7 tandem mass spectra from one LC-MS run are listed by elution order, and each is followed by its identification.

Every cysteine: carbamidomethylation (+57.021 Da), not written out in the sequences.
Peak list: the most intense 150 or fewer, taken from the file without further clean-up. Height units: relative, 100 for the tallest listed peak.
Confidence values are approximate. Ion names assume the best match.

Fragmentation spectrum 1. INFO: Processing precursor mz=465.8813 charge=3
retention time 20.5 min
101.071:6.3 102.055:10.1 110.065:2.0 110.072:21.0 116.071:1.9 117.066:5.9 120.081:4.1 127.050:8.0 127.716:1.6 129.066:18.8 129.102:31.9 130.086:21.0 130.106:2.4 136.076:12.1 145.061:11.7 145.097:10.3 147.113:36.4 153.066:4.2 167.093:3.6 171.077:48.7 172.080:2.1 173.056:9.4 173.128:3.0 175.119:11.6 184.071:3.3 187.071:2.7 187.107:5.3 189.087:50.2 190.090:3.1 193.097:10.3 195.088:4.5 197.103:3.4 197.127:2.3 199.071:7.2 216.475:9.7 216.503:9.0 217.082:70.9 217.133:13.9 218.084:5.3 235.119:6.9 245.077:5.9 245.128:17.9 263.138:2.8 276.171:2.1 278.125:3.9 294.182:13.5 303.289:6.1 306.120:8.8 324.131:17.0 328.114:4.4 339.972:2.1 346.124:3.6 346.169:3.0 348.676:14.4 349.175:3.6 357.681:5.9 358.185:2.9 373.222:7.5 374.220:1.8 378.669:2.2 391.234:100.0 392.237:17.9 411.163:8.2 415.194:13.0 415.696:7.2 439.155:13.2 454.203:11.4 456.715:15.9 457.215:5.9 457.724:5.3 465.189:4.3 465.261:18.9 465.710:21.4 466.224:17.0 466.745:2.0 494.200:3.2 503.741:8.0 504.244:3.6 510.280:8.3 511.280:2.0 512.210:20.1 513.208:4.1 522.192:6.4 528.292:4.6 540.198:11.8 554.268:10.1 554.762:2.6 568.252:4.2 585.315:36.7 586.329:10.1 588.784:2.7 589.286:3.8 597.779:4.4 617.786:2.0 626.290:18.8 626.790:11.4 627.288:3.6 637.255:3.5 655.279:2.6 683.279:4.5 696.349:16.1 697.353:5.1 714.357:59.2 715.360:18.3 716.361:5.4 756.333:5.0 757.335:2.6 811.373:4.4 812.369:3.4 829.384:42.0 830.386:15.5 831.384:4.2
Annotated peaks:
y1 +R: 175.119
y5(2+): 346.169
y7(2+) +SE: 454.203
y8(2+) +V: 503.741
y9(2+) +T: 554.268
y10(2+) +S: 597.779
y11(2+) +G: 626.290
b2 +GS: 145.061
b2-18: 127.050
b3-18: 184.071
a2: 117.066
imm(E): 102.055
y8(2+) isotope: 504.244
y11(2+) isotope: 626.790
y11(2+) 2nd isotope: 627.288
Peptide: GSGSTVSEAECRR 0.90
Chemical formula: C52H90N20O23S; Theoretical neutral mass: 1394.6208 Da; Protein match: PHD finger protein 24 (PHF24, Q9UPV7); Position in protein: 306-318
Likely also present: TDEGHPFK, 2+, precursor 465.72. Ions: y1 147.113, b2 217.082, y2 294.182, b3 346.124, y3 391.234, y4 528.292, y5 585.315, b6 637.255, y6 714.357, y7 829.384

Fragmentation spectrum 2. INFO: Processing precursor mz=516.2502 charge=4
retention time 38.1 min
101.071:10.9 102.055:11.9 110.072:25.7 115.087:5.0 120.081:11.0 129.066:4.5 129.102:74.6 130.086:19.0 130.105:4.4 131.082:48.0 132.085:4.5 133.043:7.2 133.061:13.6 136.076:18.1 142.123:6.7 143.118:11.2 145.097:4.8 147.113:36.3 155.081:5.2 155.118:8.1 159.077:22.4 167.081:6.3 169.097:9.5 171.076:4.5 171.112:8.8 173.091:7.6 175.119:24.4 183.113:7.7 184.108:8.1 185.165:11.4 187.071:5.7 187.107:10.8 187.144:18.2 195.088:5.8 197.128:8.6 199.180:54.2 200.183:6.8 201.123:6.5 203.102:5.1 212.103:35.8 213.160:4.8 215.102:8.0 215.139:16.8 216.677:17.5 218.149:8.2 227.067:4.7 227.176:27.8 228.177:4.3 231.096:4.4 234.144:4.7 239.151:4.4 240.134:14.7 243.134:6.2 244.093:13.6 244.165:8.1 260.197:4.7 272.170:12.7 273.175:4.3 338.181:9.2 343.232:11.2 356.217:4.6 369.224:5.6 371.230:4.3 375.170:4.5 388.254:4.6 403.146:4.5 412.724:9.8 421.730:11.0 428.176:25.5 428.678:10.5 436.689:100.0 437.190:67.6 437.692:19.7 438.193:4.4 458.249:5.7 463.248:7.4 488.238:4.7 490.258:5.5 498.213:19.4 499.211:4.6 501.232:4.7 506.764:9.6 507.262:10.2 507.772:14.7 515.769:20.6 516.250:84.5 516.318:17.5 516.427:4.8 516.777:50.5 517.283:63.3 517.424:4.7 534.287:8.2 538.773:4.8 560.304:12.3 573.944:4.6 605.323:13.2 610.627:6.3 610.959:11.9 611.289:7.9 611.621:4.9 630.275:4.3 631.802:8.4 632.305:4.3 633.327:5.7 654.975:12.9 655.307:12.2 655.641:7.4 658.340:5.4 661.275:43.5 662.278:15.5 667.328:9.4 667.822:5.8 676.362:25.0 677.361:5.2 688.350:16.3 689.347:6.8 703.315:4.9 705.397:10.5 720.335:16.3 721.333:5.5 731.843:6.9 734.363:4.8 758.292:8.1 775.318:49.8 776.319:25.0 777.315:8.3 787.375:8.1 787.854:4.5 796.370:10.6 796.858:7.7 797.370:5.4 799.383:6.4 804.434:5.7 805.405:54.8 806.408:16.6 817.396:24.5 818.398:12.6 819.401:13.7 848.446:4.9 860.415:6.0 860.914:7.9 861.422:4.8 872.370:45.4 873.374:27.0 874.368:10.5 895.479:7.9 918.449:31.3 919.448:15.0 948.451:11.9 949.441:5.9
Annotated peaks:
y1 +K: 147.113
y2 +I: 260.197
y3 +Q: 388.254
y5 +GD: 560.304
y6 +C: 720.335
y7 +V: 819.401
y8 +E: 948.451
y9(2+) +K: 538.773
y11(2+) +GE: 631.802
y12(2+) +A: 667.328
y13(2+) +E: 731.843
y13(3+): 488.238
y14(2+) +E: 796.370
y15(2+) +K: 860.415
y15(3+): 573.944
y17(3+) +DQ: 654.975
b2 +VD: 215.102
y1-18: 129.102
y1-17: 130.086
y3-17: 371.230
y6-17: 703.315
y14-18(2+): 787.375
y14-17(2+): 787.854
b17-18(2+): 949.441
a2: 187.107
parent(4+): 516.250
imm(Q): 101.071
imm(E): 102.055
imm(C(cam)): 133.043
y1-18 isotope: 130.105
y11(2+) isotope: 632.305
y17(3+) isotope: 655.307
y17(3+) 2nd isotope: 655.641
y6 isotope: 721.333
y15(2+) isotope: 860.914
y15(2+) 2nd isotope: 861.422
Peptide: VDQKEEAGEKEVCGDQIK 0.90
Chemical formula: C84H140N24O34S; Theoretical neutral mass: 2060.9684 Da; Protein match: Isoform 3 of Seipin (BSCL2, Q96G97-4); Position in protein: 6-23

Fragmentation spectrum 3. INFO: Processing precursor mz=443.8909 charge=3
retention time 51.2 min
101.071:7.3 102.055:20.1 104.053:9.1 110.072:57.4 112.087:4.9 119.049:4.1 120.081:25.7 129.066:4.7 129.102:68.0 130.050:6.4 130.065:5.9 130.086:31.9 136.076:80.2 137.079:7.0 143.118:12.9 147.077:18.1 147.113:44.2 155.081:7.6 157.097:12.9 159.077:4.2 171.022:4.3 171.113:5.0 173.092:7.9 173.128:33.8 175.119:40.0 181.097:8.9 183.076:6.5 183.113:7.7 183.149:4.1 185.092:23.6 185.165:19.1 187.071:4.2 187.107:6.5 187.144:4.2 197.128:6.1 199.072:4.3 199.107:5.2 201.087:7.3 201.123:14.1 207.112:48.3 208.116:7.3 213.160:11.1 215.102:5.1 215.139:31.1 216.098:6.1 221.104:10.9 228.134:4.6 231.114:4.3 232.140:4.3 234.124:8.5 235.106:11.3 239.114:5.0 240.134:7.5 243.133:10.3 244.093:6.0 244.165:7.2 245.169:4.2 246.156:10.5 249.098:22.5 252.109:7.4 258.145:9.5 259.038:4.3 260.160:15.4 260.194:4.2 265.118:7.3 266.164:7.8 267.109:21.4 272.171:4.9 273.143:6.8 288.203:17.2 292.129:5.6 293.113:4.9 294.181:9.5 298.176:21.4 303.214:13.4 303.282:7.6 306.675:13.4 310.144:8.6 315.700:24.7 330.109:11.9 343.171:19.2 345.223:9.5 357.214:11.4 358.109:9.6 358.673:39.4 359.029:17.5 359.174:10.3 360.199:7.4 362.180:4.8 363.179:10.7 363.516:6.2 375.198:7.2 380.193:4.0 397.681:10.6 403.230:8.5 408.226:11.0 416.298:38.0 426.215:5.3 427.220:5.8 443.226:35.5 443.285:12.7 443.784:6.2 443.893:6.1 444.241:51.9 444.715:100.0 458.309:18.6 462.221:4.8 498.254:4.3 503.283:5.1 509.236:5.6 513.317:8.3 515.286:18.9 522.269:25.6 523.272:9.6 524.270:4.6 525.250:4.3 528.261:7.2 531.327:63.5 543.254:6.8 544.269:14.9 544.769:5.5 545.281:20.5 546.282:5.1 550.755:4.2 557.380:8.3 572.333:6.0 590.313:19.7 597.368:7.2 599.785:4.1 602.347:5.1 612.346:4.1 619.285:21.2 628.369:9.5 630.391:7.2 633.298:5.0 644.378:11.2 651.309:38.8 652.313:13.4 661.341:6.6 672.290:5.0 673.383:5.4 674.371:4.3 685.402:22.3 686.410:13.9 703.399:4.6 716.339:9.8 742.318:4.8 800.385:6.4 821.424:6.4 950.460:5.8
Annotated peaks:
y1 +K: 147.113
y2 +F: 294.181
y3 +N: 408.226
y4 +H: 545.281
y4(2+): 273.143
y6 +YI: 821.424
y7 +E: 950.460
y8(2+) +H: 544.269
y8(3+): 363.179
b2 +LE: 243.133
b3 +H: 380.193
b4 +E: 509.236
b5 +Y: 672.290
y1-18: 129.102
y1-17: 130.086
y4-17: 528.261
y9-18(2+): 599.785
b3-18: 362.180
a2: 215.139
parent(3+): 443.893
int. HEYI: 543.254
imm(E): 102.055
imm(H): 110.072
imm(F): 120.081
imm(Y): 136.076
imm(Y) isotope: 137.079
y8(3+) isotope: 363.516
y8(2+) isotope: 544.769
y4 isotope: 546.282
Peptide: LEHEYIHNFK 0.99
Chemical formula: C62H88N16O17; Theoretical neutral mass: 1328.6513 Da

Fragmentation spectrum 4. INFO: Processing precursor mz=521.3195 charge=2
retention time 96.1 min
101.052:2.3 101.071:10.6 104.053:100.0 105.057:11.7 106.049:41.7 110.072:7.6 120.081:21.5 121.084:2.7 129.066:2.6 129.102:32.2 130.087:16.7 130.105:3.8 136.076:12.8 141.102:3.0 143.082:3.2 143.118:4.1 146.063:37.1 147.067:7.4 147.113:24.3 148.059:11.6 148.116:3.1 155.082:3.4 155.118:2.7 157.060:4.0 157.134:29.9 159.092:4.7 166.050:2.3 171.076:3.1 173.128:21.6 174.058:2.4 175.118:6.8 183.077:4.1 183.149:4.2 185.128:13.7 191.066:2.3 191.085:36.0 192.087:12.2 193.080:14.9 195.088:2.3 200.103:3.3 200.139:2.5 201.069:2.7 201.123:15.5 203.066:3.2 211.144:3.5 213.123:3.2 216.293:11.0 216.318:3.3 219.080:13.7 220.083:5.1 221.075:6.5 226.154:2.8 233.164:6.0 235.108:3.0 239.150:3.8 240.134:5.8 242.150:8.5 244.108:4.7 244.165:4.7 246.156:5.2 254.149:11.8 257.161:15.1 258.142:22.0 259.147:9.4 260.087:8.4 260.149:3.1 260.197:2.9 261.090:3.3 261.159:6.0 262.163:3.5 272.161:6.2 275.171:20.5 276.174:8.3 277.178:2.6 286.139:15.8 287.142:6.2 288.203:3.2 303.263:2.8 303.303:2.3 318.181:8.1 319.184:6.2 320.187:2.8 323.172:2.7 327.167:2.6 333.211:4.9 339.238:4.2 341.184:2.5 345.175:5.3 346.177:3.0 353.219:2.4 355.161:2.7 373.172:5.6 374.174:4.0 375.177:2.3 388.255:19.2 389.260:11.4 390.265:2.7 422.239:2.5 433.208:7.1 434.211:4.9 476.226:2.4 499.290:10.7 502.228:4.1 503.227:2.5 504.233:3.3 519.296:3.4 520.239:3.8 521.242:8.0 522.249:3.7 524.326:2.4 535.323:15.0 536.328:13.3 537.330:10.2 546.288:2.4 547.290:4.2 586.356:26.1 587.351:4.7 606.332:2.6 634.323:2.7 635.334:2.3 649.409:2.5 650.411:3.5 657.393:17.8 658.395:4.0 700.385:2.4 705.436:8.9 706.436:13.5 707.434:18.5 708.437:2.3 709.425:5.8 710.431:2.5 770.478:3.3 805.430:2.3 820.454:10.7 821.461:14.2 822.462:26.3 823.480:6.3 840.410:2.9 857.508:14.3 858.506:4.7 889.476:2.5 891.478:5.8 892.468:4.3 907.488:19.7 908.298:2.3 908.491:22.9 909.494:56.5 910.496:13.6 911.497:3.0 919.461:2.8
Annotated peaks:
y1 +K: 147.113
y3 +SV: 333.211
y6 +PGV: 586.356
y7 +A: 657.393
y8 +I: 770.478
y9 +S: 857.508
b2 +AL: 185.128
b3 +S: 272.161
b8: 709.425
y1-18: 129.102
y1-17: 130.087
b3-18: 254.149
b6-18: 535.323
a2: 157.134
a3: 244.165
y1-18 isotope: 130.105
y1 isotope: 148.116
y7 isotope: 658.395
b8 isotope: 710.431
y9 isotope: 858.506
Peptide: ALSIAPGVSVK 0.99
Chemical formula: C47H84N12O14; Theoretical neutral mass: 1040.6230 Da; Protein match: WD repeat-containing protein 17 (WDR17, Q8IZU2); Position in protein: 848-858

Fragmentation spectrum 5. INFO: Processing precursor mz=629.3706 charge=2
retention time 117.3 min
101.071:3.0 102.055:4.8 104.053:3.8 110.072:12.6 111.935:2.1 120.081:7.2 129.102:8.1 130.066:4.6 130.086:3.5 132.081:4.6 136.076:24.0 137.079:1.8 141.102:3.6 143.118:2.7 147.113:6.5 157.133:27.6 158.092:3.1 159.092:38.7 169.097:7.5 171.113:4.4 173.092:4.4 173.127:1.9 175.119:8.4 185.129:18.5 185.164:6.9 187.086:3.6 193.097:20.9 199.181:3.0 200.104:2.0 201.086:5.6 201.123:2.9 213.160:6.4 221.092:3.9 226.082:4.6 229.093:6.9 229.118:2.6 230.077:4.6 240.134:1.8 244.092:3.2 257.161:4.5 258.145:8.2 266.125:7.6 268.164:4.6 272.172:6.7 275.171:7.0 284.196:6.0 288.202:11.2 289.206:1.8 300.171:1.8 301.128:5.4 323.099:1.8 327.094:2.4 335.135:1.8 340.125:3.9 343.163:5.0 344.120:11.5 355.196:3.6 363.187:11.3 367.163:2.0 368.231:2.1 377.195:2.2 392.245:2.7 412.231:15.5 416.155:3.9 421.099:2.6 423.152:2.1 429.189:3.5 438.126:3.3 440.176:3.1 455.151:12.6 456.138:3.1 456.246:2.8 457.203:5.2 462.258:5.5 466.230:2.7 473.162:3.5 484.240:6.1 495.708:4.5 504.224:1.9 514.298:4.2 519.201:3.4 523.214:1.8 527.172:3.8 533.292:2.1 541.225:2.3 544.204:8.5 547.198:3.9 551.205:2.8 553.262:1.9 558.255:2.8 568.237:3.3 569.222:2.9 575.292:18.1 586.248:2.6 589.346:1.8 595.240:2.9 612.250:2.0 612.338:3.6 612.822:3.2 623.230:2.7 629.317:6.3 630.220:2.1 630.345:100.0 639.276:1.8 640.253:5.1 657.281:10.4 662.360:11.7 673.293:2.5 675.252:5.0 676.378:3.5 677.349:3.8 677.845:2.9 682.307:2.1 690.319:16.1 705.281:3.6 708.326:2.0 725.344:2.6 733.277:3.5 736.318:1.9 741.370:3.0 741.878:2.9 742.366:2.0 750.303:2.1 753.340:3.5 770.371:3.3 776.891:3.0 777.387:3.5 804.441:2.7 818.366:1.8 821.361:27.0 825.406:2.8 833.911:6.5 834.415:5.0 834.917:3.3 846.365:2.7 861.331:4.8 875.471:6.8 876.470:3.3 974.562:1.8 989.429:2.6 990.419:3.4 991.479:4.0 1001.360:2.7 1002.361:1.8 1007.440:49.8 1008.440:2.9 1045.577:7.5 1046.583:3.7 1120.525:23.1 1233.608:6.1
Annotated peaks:
y1 +R: 175.119
y2 +L: 288.202
y5 +GFP: 589.346
y6 +S: 676.378
y7 +Q: 804.441
y8 +A: 875.471
y10 +AV: 1045.577
b2 +LV: 213.160
b3 +A: 284.196
y1-17: 158.092
y3-17: 368.231
a2: 185.164
imm(Q): 101.071
imm(F): 120.081
y2 isotope: 289.206
y8 isotope: 876.470
y10 isotope: 1046.583
Peptide: LVAVAQSGFPLR 0.90
Chemical formula: C58H96N16O15; Theoretical neutral mass: 1256.7241 Da; Protein match: RalBP1-associated Eps domain-containing protein 1 (REPS1, Q96D71); Position in protein: 75-86

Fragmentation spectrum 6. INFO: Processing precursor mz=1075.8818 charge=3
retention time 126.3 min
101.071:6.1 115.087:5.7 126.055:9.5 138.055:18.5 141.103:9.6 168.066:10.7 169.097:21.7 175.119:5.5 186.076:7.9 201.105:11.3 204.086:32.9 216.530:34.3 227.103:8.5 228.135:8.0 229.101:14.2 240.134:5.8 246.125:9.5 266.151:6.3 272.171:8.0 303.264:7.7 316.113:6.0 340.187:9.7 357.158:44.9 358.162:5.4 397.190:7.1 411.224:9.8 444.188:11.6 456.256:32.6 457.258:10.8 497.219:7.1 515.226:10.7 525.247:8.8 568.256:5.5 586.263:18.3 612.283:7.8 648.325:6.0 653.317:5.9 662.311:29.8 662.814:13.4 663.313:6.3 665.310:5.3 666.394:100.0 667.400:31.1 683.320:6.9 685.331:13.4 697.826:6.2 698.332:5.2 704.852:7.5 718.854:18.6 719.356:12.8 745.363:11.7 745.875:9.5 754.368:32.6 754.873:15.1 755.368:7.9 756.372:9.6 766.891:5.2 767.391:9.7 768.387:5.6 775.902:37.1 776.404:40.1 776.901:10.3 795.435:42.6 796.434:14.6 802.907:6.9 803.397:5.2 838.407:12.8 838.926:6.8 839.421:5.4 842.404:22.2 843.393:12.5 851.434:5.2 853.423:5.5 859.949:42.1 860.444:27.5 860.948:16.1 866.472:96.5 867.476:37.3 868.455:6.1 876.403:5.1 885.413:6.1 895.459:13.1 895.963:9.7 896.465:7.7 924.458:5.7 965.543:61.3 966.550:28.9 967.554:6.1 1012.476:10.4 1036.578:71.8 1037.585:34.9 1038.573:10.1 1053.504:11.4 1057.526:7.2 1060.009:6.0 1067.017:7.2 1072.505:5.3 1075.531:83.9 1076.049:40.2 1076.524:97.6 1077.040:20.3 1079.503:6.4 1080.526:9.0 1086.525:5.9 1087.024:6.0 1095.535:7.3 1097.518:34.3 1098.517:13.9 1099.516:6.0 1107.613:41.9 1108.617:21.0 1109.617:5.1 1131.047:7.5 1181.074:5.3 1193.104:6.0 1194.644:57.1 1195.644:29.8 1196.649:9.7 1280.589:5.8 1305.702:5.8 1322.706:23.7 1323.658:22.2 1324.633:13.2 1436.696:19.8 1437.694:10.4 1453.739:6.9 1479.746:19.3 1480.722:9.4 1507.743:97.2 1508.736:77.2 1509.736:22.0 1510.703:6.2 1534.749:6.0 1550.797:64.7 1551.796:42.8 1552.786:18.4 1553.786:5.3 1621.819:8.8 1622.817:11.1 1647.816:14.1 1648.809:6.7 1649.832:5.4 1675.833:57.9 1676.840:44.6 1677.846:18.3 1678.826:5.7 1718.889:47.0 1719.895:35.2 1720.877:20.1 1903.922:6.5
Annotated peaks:
y1 +R: 175.119
y2 +P: 272.171
y4 +PS: 456.256
y6 +PL: 666.394
y7 +E: 795.435
y8 +A: 866.472
y9 +V: 965.543
y10 +A: 1036.578
y11 +A: 1107.613
y12 +S: 1194.644
y13 +Q: 1322.706
y14 +M: 1453.739
y15 +P: 1550.797
y15(2+): 775.902
y16 +A: 1621.819
y17 +P: 1718.889
y17(2+): 859.949
y18(2+) +A: 895.459
b3 +LGG: 228.135
b8: 842.404
b11 +PGT: 1097.518
b13(2+) +PE: 662.311
b14 +L: 1436.696
b14(2+): 718.854
b15 +A: 1507.743
b15(2+): 754.368
b16(2+) +P: 802.907
b17 +A: 1675.833
b17(2+): 838.407
b19 +PM: 1903.922
b21(2+) +QS: 1060.009
b22(2+) +A: 1095.535
b23(2+) +A: 1131.047
y15-18(2+): 766.891
y15-17(2+): 767.391
y17-17(2+): 851.434
b11-18: 1079.503
b15-18(2+): 745.363
b22-18(2+): 1086.525
a15: 1479.746
int. AP-28: 141.103
int. AP: 169.097
int. PM-28: 201.105
int. PE: 227.103
int. PM: 229.101
int. APA: 240.134
int. PAP: 266.151
int. PEL: 340.187
int. PMQ: 357.158
int. PAPM: 397.190
int. PELA: 411.224
int. PMQS: 444.188
int. PMQSA: 515.226
int. PAPMQ: 525.247
int. PMQSAA: 586.263
int. PAPMQS: 612.283
imm(Q): 101.071
int. PMQ isotope: 358.162
y4 isotope: 457.258
b13(2+) isotope: 662.814
b13(2+) 2nd isotope: 663.313
y6 isotope: 667.400
b14(2+) isotope: 719.356
b15(2+) isotope: 754.873
b15(2+) 2nd isotope: 755.368
y15(2+) isotope: 776.404
y15(2+) 2nd isotope: 776.901
y7 isotope: 796.434
y17(2+) isotope: 860.444
y17(2+) 2nd isotope: 860.948
y8 isotope: 867.476
y18(2+) isotope: 895.963
y18(2+) 2nd isotope: 896.465
y9 isotope: 966.550
y9 2nd isotope: 967.554
y10 isotope: 1037.585
b22-18(2+) isotope: 1087.024
b11 isotope: 1098.517
b11 2nd isotope: 1099.516
y11 isotope: 1108.617
y11 2nd isotope: 1109.617
y12 isotope: 1195.644
y12 2nd isotope: 1196.649
b14 isotope: 1437.694
b15 isotope: 1508.736
b15 2nd isotope: 1509.736
y15 isotope: 1551.796
y16 isotope: 1622.817
b17 isotope: 1676.840
b17 2nd isotope: 1677.846
y17 isotope: 1719.895
Peptide: LGGAEEERPGTPELAPAPMQSAAVAEPLPSPR 0.99
Chemical formula: C139H225N39O47S; Theoretical neutral mass: 3224.6136 Da; Protein match: SH3 and multiple ankyrin repeat domains protein 3 (SHANK3, Q9BYB0); Position in protein: 1299-1330

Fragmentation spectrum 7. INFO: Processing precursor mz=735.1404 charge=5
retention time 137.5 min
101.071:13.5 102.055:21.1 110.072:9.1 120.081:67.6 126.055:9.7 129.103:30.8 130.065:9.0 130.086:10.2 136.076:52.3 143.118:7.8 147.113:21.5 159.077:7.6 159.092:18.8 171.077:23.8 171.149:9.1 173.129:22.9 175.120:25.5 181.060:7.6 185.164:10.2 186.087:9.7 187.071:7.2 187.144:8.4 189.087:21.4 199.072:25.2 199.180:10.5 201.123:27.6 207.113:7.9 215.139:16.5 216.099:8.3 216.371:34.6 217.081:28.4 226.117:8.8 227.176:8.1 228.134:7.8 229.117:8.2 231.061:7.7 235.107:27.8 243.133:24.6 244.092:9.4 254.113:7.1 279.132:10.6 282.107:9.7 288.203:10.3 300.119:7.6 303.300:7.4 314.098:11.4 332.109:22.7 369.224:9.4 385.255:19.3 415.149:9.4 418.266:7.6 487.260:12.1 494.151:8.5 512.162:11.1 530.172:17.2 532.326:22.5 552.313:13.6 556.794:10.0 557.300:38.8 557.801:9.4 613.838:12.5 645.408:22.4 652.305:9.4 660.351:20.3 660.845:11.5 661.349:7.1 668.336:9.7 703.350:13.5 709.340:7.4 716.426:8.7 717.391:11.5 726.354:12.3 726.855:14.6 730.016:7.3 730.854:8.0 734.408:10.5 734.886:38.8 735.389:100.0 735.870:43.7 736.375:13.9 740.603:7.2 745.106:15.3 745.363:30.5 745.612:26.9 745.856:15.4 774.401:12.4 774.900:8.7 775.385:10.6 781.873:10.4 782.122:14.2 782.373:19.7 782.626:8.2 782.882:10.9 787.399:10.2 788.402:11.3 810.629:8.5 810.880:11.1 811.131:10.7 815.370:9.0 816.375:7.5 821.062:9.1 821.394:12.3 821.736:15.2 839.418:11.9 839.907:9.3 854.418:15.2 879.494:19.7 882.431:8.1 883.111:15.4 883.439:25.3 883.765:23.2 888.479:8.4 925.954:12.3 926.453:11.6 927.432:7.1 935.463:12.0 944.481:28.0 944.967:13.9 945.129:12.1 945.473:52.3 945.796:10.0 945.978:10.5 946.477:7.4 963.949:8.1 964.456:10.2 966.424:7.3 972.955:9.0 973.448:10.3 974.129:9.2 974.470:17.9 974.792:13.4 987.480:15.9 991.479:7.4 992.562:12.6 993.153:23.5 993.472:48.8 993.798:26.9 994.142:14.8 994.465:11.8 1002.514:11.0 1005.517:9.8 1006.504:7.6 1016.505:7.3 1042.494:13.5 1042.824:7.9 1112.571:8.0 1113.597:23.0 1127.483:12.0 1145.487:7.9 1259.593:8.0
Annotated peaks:
y1 +R: 175.120
y2 +L: 288.203
y3 +P: 385.255
y4 +F: 532.326
y5 +L: 645.408
y9(2+): 552.313
y11(2+) +SE: 660.351
y13(2+) +DI: 774.401
y15(2+) +SE: 882.431
y16(2+) +S: 925.954
y18(3+) +KE: 703.350
y20(3+) +TD: 775.385
y21(3+) +H: 821.062
y23(3+) +SV: 883.111
y24(3+) +W: 945.129
y25(3+) +S: 974.129
y26(3+) +G: 993.153
b2 +ES: 217.081
b2-18: 199.072
b3-18: 300.119
b4-18: 415.149
b5-18: 530.172
a1: 102.055
a2: 189.087
int. TDD-18: 314.098
int. TDD: 332.109
imm(H): 110.072
imm(F): 120.081
imm(W): 159.092
y13(2+) isotope: 774.900
y21(3+) isotope: 821.394
y21(3+) 2nd isotope: 821.736
y23(3+) isotope: 883.439
y16(2+) isotope: 926.453
y25(3+) isotope: 974.470
Peptide: ESTDDFGSWSVHTDKESSEDISETNDKLFPLR 0.99
Chemical formula: C157H235N41O61; Theoretical neutral mass: 3670.6547 Da; Protein match: Reticulon-3 (RTN3, O95197); Position in protein: 267-298

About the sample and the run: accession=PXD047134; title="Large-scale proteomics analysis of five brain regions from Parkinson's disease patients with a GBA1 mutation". Biological source: Homo sapiens. The sample: material: brain tissue; clinical group: idiopathic Parkinson's disease. Cleavage enzyme: trypsin. Acquired on Q Exactive HF with HCD.